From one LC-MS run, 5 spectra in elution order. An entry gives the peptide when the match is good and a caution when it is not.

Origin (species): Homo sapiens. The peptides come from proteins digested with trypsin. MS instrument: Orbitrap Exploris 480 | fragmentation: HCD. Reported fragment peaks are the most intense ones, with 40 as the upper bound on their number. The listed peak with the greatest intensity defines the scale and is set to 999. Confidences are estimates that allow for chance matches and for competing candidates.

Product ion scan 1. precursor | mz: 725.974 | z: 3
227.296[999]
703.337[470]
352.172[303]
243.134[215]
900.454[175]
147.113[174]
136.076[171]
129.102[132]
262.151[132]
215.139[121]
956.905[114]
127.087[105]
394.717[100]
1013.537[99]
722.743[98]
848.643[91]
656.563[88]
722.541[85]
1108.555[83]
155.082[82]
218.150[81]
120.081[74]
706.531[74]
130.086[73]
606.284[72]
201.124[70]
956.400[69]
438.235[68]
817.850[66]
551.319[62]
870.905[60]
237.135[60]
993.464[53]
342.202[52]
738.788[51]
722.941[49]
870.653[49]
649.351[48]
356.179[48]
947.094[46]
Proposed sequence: YTYNYEAESSSGVPGTADSR plus a sodium ion in place of a proton (+21.982 Da), site not determined (prob. 40%)
Neutral mass: 2174.900 Da
Annotation:
227.296[999] "unknown"
703.337[470] "y7+"
352.172[303] "y7++"
243.134[215] "unknown"
900.454[175] "unknown"
147.113[174] "unknown"
136.076[171] "imm Y"
129.102[132] "unknown"
262.151[132] "y2+"
215.139[121] "unknown"
956.905[114] "y18++ 13C"
127.087[105] "unknown"
394.717[100] "unknown"
1013.537[99] "unknown"
722.743[98] "unknown"
848.643[91] "unknown"
656.563[88] "unknown"
722.541[85] "unknown"
1108.555[83] "unknown"
155.082[82] "unknown"
218.150[81] "unknown"
120.081[74] "unknown"
706.531[74] "unknown"
130.086[73] "unknown"
606.284[72] "y6+"
201.124[70] "unknown"
956.400[69] "y18++"
438.235[68] "unknown"
817.850[66] "y16++"
551.319[62] "unknown"
870.905[60] "unknown"
237.135[60] "unknown"
993.464[53] "unknown"
342.202[52] "unknown"
738.788[51] "unknown"
722.941[49] "unknown"
870.653[49] "unknown"
649.351[48] "unknown"
356.179[48] "unknown"
947.094[46] "unknown"

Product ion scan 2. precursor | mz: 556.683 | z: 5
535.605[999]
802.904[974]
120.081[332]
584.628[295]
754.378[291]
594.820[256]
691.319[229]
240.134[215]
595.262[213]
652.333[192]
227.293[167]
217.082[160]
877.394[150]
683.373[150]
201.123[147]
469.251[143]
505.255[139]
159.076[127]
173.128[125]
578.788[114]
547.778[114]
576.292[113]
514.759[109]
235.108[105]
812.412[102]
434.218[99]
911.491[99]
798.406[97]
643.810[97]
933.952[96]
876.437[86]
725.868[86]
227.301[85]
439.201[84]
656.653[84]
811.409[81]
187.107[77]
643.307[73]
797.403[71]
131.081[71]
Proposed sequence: VRVGDRN[Deamidated]TEQEEGGEAVHEVEVVIK (prob. 50%)
Neutral mass: 2778.379 Da
Annotation:
535.605[999] "unknown"
802.904[974] "unknown"
120.081[332] "b2-NH3++"
584.628[295] "y16+++"
754.378[291] "unknown"
594.820[256] "unknown"
691.319[229] "unknown"
240.134[215] "unknown"
595.262[213] "unknown"
652.333[192] "unknown"
227.293[167] "unknown"
217.082[160] "unknown"
877.394[150] "unknown"
683.373[150] "y13++"
201.123[147] "unknown"
469.251[143] "unknown"
505.255[139] "unknown"
159.076[127] "unknown"
173.128[125] "unknown"
578.788[114] "b10++"
547.778[114] "unknown"
576.292[113] "unknown"
514.759[109] "b9++"
235.108[105] "unknown"
812.412[102] "y15++"
434.218[99] "unknown"
911.491[99] "unknown"
798.406[97] "unknown"
643.810[97] "b11++ 13C"
933.952[96] "unknown"
876.437[86] "y16++"
725.868[86] "unknown"
227.301[85] "unknown"
439.201[84] "unknown"
656.653[84] "unknown"
811.409[81] "unknown"
187.107[77] "unknown"
643.307[73] "b11++"
797.403[71] "unknown"
131.081[71] "unknown"

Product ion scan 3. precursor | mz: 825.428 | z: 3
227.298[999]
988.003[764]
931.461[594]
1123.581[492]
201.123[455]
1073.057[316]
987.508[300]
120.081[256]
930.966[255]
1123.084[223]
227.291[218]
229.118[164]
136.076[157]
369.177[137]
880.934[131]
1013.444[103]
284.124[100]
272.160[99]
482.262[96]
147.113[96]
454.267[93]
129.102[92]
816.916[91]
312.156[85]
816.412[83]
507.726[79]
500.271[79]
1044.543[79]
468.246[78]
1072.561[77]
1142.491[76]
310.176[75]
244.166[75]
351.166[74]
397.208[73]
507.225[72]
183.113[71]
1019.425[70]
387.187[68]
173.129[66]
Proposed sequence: EVTGIITQGARN[Deamidated]FGSVQFVASYK isolated at M+1 (prob. 70%) / EVTGIITQGARNFGSVQ[Deamidated]FVASYK isolated at M+1 (prob. 15%)
Neutral mass: 2473.262 Da (M+1 peak)
Annotation (top candidate):
227.298[999] "unknown"
988.003[764] "y18++ 13C"
931.461[594] "y17++ 13C"
1123.581[492] "y21++ 13C"
201.123[455] "a2+"
1073.057[316] "y20++ 13C"
987.508[300] "y18++"
120.081[256] "imm F"
930.966[255] "y17++"
1123.084[223] "y21++"
227.291[218] "unknown"
229.118[164] "b2+"
136.076[157] "imm Y"
369.177[137] "b4-H2O+"
880.934[131] "unknown"
1013.444[103] "unknown"
284.124[100] "unknown"
272.160[99] "int. TGI"
482.262[96] "b5-H2O+"
147.113[96] "y1+"
454.267[93] "unknown"
129.102[92] "y1-H2O+"
816.916[91] "unknown"
312.156[85] "b3-H2O+"
816.412[83] "unknown"
507.726[79] "unknown"
500.271[79] "b5+"
1044.543[79] "unknown"
468.246[78] "y4+"
1072.561[77] "y20++"
1142.491[76] "unknown"
310.176[75] "y2+"
244.166[75] "unknown"
351.166[74] "unknown"
397.208[73] "y3+"
507.225[72] "unknown"
183.113[71] "unknown"
1019.425[70] "unknown"
387.187[68] "b4+"
173.129[66] "unknown"

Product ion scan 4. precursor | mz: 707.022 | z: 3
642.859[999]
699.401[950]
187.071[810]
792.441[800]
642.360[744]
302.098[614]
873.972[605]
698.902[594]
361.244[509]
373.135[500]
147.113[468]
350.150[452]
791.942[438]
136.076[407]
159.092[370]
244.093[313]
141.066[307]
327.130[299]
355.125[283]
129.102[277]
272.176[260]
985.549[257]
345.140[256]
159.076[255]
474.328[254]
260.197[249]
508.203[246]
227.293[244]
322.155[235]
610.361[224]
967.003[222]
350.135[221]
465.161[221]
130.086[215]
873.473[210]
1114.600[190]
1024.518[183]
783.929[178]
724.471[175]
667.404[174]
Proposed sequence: ADGEYWLGLQ[Deamidated]NM[Oxidation]HLLTLK (prob. 85%) / ADGEYWLGLQN[Deamidated]M[Oxidation]HLLTLK (prob. 10%)
The site of the modification is ambiguous.
Mods: deamidation on Q10 and oxidation on M12; Bonds covered: 14 of 17; Neutral mass: 2118.044 Da
Annotation (top candidate):
642.859[999] "y11++"
699.401[950] "y12++"
187.071[810] "b2+"
792.441[800] "y13++"
642.360[744] "unknown"
302.098[614] "int. DGE"
873.972[605] "y14++"
698.902[594] "unknown"
361.244[509] "y3+"
373.135[500] "b4+"
147.113[468] "y1+"
350.150[452] "int. YW"
791.942[438] "unknown"
136.076[407] "imm Y"
159.092[370] "imm W"
244.093[313] "b3+"
141.066[307] "unknown"
327.130[299] "unknown"
355.125[283] "b4-H2O+"
129.102[277] "y1-H2O+"
272.176[260] "unknown"
985.549[257] "y8+"
345.140[256] "a4+"
159.076[255] "a2+"
474.328[254] "y4+"
260.197[249] "y2+"
508.203[246] "unknown"
227.293[244] "unknown"
322.155[235] "int. YW-CO"
610.361[224] "unknown"
967.003[222] "y16++"
350.135[221] "int. GEY"
465.161[221] "int. DGEY"
130.086[215] "y1-NH3+"
873.473[210] "unknown"
1114.600[190] "y9+"
1024.518[183] "y17++"
783.929[178] "y13-NH3++"
724.471[175] "y6+"
667.404[174] "unknown"

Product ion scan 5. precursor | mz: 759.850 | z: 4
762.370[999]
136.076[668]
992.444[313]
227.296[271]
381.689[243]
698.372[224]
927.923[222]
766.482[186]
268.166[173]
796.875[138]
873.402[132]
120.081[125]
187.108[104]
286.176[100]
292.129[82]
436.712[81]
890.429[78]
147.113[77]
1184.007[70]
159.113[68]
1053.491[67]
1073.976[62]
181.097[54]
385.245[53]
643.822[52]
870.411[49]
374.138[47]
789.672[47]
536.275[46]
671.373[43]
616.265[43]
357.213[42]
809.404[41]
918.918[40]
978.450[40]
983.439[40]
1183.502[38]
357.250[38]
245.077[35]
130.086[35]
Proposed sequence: VSVVANTPSGPVEAFDFDEYQPEM[Oxidation]LEK with a sodium ion in place of a proton (+21.982 Da); the site is not settled (prob. 40%)
Neutral mass: 3035.371 Da
Annotation:
762.370[999] "y6+"
136.076[668] "imm Y"
992.444[313] "unknown"
227.296[271] "unknown"
381.689[243] "y6++"
698.372[224] "y6-CH4SO+"
927.923[222] "unknown"
766.482[186] "unknown"
268.166[173] "b3-H2O+"
796.875[138] "unknown"
873.402[132] "y7-NH3+"
120.081[125] "imm F"
187.108[104] "b2+"
286.176[100] "b3+"
292.129[82] "int. YQ"
436.712[81] "y7-H2O++"
890.429[78] "y7+"
147.113[77] "y1+"
1184.007[70] "y20++ 13C"
159.113[68] "a2+"
1053.491[67] "y8+"
1073.976[62] "unknown"
181.097[54] "unknown"
385.245[53] "b4+"
643.822[52] "unknown"
870.411[49] "unknown"
374.138[47] "int. PEM[Oxidation]"
789.672[47] "unknown"
536.275[46] "y4+"
671.373[43] "b7+"
616.265[43] "int. PEM[Oxidation]LE"
357.213[42] "int. SVVA"
809.404[41] "unknown"
918.918[40] "unknown"
978.450[40] "unknown"
983.439[40] "unknown"
1183.502[38] "y20++"
357.250[38] "a4+"
245.077[35] "int. DE"
130.086[35] "y1-NH3+"